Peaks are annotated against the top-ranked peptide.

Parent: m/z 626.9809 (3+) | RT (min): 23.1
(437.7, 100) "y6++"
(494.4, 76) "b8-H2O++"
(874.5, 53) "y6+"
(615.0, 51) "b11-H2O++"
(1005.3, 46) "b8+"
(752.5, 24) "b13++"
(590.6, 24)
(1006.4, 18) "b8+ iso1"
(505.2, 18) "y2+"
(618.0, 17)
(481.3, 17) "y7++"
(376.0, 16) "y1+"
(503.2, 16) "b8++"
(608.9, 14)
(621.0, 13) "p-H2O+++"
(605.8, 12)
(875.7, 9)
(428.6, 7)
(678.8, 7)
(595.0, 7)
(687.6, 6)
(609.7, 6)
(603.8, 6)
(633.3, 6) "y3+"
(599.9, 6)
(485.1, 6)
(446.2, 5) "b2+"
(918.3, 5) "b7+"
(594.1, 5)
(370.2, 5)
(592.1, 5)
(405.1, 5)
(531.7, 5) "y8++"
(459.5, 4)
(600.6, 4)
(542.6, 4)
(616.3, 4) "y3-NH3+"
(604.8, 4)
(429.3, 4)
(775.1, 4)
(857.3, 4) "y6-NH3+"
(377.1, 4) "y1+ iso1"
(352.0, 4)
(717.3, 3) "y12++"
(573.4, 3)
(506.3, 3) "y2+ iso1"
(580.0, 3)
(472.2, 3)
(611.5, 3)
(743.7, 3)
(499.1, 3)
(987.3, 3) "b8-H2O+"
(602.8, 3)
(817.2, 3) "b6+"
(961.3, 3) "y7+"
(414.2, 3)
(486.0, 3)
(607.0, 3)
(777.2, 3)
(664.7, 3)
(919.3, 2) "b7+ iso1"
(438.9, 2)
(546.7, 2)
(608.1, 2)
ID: [+229.1629]-ESPGGC[+57.0215]TSPGSQEK[+229.1629] [firm, 99%]
Chemical formula: C71[13C]8H129N19[15N]2O29S | Precursor error: +0.7 ppm | Explained intensity: 70% | Cleavages seen: 7 of 13 | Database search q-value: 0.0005 | From protein: Microtubule-associated protein 9 (Map9, Q3TRR0) | Measured neutral mass: 1877.921 Da

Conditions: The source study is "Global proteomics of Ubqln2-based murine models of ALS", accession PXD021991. Species in the dataset: Homo sapiens and Mus musculus. The study asks how loss or mutation of the proteasome shuttle UBQLN2, linked to familial ALS/FTD, changes the proteome of mouse neural tissue. This dataset is one TMT10-plex of hippocampus from Ubqln2 knockout and wild-type littermate male mice. It was split into 12 high-pH reversed-phase fractions, each analysed by SPS-MS3. Sample conditions: material: hippocampus; tmt channels: Ubqln2 knockout and wild type littermates mixed; method: TMT10-plex SPS-MS3, Orbitrap Fusion; fraction: 7. Cleaved with trypsin. Acquired with CID fragmentation. Expect fragment mass errors of up to 0.5 m/z.